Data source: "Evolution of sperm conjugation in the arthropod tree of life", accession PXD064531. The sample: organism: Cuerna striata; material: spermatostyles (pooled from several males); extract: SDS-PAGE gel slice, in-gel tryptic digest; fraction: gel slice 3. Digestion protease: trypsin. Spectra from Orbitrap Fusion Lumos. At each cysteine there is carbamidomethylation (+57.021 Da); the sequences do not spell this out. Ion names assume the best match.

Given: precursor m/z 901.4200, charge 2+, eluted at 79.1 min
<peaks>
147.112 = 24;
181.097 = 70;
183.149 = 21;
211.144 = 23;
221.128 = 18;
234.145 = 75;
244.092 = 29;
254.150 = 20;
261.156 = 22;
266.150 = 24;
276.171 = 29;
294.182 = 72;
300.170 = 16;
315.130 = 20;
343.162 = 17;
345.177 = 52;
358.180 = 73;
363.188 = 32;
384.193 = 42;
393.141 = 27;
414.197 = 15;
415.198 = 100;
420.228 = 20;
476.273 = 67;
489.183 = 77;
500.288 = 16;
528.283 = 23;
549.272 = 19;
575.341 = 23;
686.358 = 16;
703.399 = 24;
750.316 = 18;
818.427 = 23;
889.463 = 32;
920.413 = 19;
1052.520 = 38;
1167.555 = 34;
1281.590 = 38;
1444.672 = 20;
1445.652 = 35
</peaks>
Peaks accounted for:
147.112 → y1+
181.097 → b2-CH4SO+
183.149 → internal-PL-CO
211.144 → internal-PL
234.145 → y2+
244.092 → internal-DQ
294.182 → b3-CH4SO+
315.130 → internal-ADQ
343.162 → internal-DQV
345.177 → y3-H2O+
358.180 → b3+
363.188 → y3+
393.141 → internal-YND
414.197 → internal-ADQV
476.273 → y4+
575.341 → y5+
703.399 → y6+
750.316 → b6+
818.427 → y7+
889.463 → y8+
920.413 → b8-CH4SO+
1052.520 → y9+
1167.555 → y10+
1281.590 → y11+
1444.672 → y12+
Best match: M(ox)PLYNDYADQVLESK
Confidence: 99%
PTMs: oxidation on M1; Theoretical neutral mass: 1800.8240 Da; Mass error: +0.8 ppm; Explained intensity: 65%; Bonds covered: 12 of 14; Neutral mass: 1800.825 Da